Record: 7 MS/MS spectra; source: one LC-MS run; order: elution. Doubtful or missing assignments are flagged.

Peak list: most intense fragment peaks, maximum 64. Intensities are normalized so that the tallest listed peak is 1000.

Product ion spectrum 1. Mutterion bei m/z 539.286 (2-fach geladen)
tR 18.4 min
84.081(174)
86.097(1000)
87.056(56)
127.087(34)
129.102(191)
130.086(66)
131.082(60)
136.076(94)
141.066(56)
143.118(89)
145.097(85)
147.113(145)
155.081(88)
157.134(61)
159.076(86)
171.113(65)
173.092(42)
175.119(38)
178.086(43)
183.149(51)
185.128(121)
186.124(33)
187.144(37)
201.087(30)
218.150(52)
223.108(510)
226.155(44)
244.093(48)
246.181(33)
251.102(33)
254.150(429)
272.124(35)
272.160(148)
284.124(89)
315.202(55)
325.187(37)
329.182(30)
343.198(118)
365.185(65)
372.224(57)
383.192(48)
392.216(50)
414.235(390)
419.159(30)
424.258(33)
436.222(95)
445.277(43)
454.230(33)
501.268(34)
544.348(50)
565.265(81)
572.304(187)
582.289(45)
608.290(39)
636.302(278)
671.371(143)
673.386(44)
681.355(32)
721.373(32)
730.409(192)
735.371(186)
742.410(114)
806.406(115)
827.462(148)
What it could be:
#1 SYPGEVAQVK - 0.98
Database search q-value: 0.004
From protein: Acetyl-CoA decarbonylase/synthase complex subunit delta (cdhD, O27747)
Location: 67-76
Observed mass: 1076.557 Da
Order taken from the database: S1-Y2, A7-Q8
Ions assigned:
223.108  a2
414.235  y8²⁺
730.409  y7
129.102  y1-H2O
84.081  K-NH3 immonium
827.462  y8
147.113  y1
136.076  Y immonium
284.124  int PGE
130.086  y1-NH3
544.348  y5
383.192  int PGEV
582.289  int PGEVAQ
673.386  y6
445.277  y4
251.102  b2
246.181  y2
454.230  int PGEVA

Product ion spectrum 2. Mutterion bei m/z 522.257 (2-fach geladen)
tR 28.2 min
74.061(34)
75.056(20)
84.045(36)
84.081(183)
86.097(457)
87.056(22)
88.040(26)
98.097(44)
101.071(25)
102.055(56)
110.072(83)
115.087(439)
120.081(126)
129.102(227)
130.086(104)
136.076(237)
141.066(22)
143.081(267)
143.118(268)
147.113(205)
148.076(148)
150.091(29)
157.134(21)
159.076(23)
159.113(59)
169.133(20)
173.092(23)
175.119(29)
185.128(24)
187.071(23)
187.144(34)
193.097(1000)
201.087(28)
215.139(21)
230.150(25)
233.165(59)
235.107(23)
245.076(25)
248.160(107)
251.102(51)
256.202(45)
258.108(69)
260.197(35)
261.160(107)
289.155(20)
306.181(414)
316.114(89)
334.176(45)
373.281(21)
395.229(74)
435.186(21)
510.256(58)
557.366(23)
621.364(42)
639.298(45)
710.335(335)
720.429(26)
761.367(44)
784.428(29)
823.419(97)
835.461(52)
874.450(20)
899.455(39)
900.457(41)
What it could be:
#1 QIYEFSEK - 0.50
Observed mass: 1042.499 Da
Ions assigned:
86.097  L/I immonium
136.076  Y immonium
129.102  y1-H2O
147.113  y1
84.081  K-NH3 immonium
120.081  F immonium
130.086  y1-NH3
510.256  y4
102.055  E immonium
639.298  y5
84.045  E-H2O immonium
101.071  a1
Likely co-fragmented peptide: AADYTM(+15.99)LIK [z=2] - b2 143.081, b3 258.108, y2 260.197, y3 373.281, y5 621.364, y6 784.428, y7 899.455

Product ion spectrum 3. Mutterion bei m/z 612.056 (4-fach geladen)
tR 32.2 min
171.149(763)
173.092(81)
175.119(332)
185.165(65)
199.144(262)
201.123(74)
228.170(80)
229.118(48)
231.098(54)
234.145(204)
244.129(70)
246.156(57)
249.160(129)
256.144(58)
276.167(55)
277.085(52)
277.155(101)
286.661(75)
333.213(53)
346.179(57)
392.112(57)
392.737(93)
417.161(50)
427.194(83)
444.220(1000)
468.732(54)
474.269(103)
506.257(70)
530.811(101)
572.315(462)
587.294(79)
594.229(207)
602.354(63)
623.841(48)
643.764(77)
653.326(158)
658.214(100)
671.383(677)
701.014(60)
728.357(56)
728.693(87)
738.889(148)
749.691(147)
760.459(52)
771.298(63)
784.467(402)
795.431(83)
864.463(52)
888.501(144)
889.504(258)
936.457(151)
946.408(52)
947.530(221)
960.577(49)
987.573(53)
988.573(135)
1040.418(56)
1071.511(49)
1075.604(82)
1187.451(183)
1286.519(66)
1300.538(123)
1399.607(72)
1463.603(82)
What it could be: unidentified
Observed mass: 2444.195 Da

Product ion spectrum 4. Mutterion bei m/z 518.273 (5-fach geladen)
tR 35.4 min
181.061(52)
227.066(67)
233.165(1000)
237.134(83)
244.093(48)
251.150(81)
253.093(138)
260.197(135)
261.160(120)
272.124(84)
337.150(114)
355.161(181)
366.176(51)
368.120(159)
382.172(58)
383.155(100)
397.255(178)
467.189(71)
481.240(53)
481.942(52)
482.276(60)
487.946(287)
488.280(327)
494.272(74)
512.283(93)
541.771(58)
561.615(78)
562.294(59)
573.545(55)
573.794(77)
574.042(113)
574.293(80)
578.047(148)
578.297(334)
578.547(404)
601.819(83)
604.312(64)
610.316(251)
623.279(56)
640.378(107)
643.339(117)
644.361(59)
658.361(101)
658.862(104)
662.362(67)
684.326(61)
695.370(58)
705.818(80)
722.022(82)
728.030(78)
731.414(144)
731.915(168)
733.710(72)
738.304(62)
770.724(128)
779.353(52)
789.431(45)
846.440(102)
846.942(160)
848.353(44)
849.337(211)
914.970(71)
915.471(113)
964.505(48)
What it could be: no reliable match
Observed mass: 2586.329 Da

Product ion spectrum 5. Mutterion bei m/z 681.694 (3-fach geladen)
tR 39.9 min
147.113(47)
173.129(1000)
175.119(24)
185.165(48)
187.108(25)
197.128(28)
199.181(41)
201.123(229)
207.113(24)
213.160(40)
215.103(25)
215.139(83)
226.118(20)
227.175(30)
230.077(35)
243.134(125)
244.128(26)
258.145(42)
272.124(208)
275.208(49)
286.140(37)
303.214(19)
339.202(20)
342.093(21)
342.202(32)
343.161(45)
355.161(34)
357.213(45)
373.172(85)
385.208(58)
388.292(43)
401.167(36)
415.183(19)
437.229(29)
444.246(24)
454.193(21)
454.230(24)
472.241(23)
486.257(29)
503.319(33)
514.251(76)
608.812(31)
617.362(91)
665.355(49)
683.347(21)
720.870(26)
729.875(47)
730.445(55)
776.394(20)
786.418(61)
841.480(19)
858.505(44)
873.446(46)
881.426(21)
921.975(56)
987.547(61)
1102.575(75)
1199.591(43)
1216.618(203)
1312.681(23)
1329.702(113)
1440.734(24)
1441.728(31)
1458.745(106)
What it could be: unknown
Observed mass: 2042.060 Da

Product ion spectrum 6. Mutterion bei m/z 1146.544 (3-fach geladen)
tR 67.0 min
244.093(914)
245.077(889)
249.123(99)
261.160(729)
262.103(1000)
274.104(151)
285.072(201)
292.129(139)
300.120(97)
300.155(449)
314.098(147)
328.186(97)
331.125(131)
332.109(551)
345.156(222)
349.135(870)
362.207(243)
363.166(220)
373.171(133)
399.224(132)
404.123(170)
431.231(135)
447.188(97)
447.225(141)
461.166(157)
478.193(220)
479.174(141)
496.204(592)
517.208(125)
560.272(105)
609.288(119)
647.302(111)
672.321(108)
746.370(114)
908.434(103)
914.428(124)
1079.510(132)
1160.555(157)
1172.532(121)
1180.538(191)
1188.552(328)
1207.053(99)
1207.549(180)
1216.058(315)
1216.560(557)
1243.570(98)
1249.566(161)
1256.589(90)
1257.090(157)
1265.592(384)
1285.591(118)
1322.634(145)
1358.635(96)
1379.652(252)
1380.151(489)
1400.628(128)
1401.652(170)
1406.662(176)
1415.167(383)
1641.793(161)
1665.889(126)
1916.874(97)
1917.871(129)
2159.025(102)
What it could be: unidentified
Observed mass: 3436.610 Da

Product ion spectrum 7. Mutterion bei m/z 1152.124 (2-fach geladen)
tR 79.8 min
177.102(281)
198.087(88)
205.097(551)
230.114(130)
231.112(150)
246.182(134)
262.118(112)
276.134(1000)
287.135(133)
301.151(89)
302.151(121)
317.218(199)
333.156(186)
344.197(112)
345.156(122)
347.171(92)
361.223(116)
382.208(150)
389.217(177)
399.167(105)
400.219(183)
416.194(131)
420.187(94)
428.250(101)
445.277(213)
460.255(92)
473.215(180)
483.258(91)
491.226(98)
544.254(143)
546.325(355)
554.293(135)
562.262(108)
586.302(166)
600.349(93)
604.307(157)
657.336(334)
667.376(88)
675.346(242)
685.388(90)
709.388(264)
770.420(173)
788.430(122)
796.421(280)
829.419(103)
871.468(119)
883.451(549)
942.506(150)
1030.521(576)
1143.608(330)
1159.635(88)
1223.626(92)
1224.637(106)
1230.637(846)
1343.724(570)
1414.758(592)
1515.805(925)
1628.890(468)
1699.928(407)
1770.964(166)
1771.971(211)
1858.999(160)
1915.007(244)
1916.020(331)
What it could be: no confident match
Observed mass: 2302.233 Da

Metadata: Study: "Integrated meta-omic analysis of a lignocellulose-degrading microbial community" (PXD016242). Experimental condition: organism: SEM1b microbial consortium (Ruminiclostridium thermocellum, Coprothermobacter proteolyticus, Methanothermobacter thermautotrophicus and others); material: cells from culture; medium: spruce cellulose medium; time: 23 h. Protease used: trypsin. Instrument: Q Exactive; fragmentation: HCD.